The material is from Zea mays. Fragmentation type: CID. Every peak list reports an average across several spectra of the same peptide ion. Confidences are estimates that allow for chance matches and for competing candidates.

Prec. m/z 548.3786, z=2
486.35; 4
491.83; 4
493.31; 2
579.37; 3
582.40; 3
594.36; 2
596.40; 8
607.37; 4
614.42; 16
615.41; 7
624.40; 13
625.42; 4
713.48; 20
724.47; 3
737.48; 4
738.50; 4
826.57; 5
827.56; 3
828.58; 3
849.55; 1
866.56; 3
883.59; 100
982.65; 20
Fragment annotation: 486.35 [y_4], 614.42 [y_5], 713.48 [y_6], 826.57 [y_7], 883.59 [y_8], 982.65 [y_9], 491.83 [y_9++], 866.56 [y_8-NH3], 615.41 [y_5 13C], 827.56 [y_7 13C], 828.58 [y_7 13C2]
Putative peptide: IVGLVQLLLK
Confidence: 99%
Modified residues: none; Formula: C53H98N12O12; Calculated monoisotopic mass: 1094.7427 Da; Explained intensity: 78%; Order not fixed by the main ion series: L7-K10